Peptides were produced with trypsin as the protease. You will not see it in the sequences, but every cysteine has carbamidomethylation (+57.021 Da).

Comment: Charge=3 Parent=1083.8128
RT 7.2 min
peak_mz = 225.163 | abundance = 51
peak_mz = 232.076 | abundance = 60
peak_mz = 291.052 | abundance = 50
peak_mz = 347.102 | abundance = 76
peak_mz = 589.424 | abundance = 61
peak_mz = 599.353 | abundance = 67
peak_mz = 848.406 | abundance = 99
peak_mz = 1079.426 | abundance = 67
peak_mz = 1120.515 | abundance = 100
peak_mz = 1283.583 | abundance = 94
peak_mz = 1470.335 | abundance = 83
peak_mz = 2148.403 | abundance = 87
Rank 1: ACDLDYSNGCHLLGNLYYSGQGVSQNTDK, 60%
Measured neutral mass: 3248.417 Da
Fragment matches: 1120.515: y11, 848.406: y8, 1283.583: y12, 347.102: b3, 232.076: b2